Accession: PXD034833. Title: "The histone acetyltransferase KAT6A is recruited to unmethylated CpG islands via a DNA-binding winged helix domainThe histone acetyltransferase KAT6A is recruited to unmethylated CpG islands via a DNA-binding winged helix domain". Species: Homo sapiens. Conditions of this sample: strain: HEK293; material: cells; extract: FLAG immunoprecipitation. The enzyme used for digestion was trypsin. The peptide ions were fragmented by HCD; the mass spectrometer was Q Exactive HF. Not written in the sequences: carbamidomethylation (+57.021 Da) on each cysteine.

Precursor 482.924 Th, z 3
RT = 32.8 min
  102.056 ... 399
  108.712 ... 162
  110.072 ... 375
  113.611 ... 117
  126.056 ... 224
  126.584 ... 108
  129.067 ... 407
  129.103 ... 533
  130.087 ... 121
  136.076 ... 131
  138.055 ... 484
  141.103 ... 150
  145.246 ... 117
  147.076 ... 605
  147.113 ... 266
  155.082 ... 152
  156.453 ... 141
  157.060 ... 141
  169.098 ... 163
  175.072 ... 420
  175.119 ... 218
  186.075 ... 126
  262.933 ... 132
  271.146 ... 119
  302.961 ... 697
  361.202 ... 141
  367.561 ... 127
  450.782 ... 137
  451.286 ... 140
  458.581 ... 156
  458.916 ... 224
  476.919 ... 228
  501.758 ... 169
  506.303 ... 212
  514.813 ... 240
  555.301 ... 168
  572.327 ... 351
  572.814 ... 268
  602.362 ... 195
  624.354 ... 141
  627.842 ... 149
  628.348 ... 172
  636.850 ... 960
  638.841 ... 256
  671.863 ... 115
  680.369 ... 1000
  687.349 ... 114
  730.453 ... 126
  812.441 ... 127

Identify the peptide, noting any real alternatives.
SSEDQGIKGRIEK, secure

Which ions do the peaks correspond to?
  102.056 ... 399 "immonium E"
  108.712 ... 162 "n/a"
  110.072 ... 375 "n/a"
  113.611 ... 117 "n/a"
  126.056 ... 224 "n/a"
  126.584 ... 108 "n/a"
  129.067 ... 407 "n/a"
  129.103 ... 533 "y1-H2O"
  130.087 ... 121 "y1-NH3"
  136.076 ... 131 "n/a"
  138.055 ... 484 "n/a"
  141.103 ... 150 "n/a"
  145.246 ... 117 "n/a"
  147.076 ... 605 "a2"
  147.113 ... 266 "y1"
  155.082 ... 152 "n/a"
  156.453 ... 141 "n/a"
  157.060 ... 141 "b2-H2O"
  169.098 ... 163 "n/a"
  175.072 ... 420 "b2"
  175.119 ... 218 "n/a"
  186.075 ... 126 "n/a"
  262.933 ... 132 "n/a"
  271.146 ... 119 "n/a"
  302.961 ... 697 "n/a"
  361.202 ... 141 "n/a"
  367.561 ... 127 "n/a"
  450.782 ... 137 "y8++"
  451.286 ... 140 "y8++ M+1"
  458.581 ... 156 "n/a"
  458.916 ... 224 "n/a"
  476.919 ... 228 "p-H2O+++"
  501.758 ... 169 "n/a"
  506.303 ... 212 "y9-NH3++"
  514.813 ... 240 "y9++"
  555.301 ... 168 "n/a"
  572.327 ... 351 "y10++"
  572.814 ... 268 "n/a"
  602.362 ... 195 "y5"
  624.354 ... 141 "n/a"
  627.842 ... 149 "y11-H2O++"
  628.348 ... 172 "y11-NH3++"
  636.850 ... 960 "y11++"
  638.841 ... 256 "n/a"
  671.863 ... 115 "y12-NH3++"
  680.369 ... 1000 "y12++"
  687.349 ... 114 "n/a"
  730.453 ... 126 "y6"
  812.441 ... 127 "n/a"

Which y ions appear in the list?
y1, y5, y6, y8, y9, y10, y11 and y12.

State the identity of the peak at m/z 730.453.
That's y6 at m/z 730.453, in other words the last 6 residues (KGRIEK), charge 1+.